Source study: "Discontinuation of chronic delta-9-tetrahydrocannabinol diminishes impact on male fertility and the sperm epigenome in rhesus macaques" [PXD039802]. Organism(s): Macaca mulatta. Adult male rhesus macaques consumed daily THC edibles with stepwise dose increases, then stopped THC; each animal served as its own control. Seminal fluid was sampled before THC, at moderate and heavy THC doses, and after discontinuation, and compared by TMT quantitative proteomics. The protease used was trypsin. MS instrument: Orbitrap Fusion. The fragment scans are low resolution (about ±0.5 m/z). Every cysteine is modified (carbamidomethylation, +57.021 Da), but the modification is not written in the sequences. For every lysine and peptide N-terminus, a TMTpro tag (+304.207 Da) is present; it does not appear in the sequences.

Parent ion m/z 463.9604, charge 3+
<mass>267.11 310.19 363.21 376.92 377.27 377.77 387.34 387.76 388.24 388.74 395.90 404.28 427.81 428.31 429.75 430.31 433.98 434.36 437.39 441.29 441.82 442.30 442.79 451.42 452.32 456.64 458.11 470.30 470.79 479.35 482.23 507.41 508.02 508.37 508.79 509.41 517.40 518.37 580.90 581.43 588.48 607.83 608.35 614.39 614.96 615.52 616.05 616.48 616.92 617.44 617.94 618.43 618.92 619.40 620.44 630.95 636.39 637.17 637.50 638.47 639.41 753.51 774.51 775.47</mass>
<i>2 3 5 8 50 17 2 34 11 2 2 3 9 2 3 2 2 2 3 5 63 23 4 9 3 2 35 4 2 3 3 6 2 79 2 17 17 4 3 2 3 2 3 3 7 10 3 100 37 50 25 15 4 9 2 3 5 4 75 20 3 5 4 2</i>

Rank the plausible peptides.
VLVHEGK, 0.99

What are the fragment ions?
451.42: y1 +K, 508.37: y2 +G, 637.50: y3 +E, 774.51: y4 +H, 387.76: y4^2, 437.39: y5^2 +V, 404.28: b1 +V, 517.40: b2 +L, 616.48: b3 +V, 753.51: b4 +H, 377.27: b4^2, 441.82: b5^2 +E, 470.30: b6^2 +G, 588.48: a3, 458.11: precursor-H2O^3, 452.32: y1 isotope, 518.37: b2 isotope, 638.47: y3 isotope, 775.47: y4 isotope

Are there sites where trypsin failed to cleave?
No, none.

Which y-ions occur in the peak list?
y1, y2, y3, y4 and y5.

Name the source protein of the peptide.
Thrombospondin-2 (THBS2, A0A5F8A6G6), residues 1125 to 1131.

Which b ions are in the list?
b1, b2, b3, b4, b5 and b6.